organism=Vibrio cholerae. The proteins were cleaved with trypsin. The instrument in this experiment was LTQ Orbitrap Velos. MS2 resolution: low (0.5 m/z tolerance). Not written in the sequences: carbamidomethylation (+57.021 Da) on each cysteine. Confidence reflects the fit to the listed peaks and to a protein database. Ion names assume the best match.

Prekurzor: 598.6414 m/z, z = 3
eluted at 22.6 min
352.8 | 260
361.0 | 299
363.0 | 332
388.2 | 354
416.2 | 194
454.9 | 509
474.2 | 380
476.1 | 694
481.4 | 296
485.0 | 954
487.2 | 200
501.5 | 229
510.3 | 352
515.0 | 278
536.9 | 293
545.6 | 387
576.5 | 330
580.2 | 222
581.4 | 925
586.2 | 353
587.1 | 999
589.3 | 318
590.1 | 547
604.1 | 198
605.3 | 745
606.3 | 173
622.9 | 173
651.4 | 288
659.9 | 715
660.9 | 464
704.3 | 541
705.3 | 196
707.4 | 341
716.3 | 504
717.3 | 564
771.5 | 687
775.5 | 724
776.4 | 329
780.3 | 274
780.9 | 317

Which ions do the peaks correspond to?
352.8,y6²⁺
361.0,y3
363.0,b3
474.2,y4
476.1,b4
481.4,y9²⁺
510.3,b10²⁺
536.9,b11-H2O²⁺
545.6,b11²⁺
586.2,b6-H2O or b12-H2O²⁺
604.1,b6
605.3,y5
606.3,y5 isotope
659.9,y13²⁺
704.3,y6
705.3,y6 isotope
716.3,y14²⁺
717.3,b14²⁺
775.5,y7
776.4,y7 isotope
780.3,y15²⁺

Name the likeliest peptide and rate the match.
SFQIGADNGEAVMLTLK (near certain, 99%)

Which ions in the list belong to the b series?
b3, b4, b6, b10, b11 and b14.

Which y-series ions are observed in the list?
y3, y4, y5, y6, y7, y9, y13, y14 and y15.

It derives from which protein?
Flagellin D (flaD, P0C6C6), residues 146 to 162.

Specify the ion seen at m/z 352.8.
m/z 352.8 corresponds to y6²⁺, i.e. the last 6 residues (VMLTLK), charge 2+.